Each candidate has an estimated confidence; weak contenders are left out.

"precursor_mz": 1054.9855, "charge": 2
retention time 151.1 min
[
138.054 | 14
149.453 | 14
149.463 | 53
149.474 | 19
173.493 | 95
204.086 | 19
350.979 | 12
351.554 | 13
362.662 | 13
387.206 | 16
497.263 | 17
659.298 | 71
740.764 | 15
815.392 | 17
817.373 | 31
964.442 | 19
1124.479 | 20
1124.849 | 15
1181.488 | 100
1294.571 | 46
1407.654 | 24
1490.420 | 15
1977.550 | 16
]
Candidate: LAEDLC(cam)LLGC(cam)FGTPEEER
Match probability: 90%
Other contenders: none
PTMs: carbamidomethylation on C6 and carbamidomethylation on C10
Molecular formula: C89H141N23O32S2
Calculated mass: 2107.9554 Da
Matched intensity: 51%
Bond coverage: 7 of 17
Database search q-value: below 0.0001
Protein: WD repeat- and FYVE domain-containing protein 4 (Wdfy4, E9Q2M9)
Position in protein: 711-728
Taxon: Mus musculus
Order not shown by the fragments: L1-C6, G12-T13, P14-R18
Interpreted peaks: [(387.206, "internal LC(cam)L"), (659.298, "y5"), (815.392, "b7"), (817.373, "y7"), (964.442, "y8"), (1124.479, "y9"), (1181.488, "y10"), (1294.571, "y11"), (1407.654, "y12")]

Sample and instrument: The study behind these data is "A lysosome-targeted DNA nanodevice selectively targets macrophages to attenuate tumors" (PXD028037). The specimen is from Mus musculus. Proteolysis was carried out with trypsin. Instrument: Orbitrap Fusion Lumos, HCD.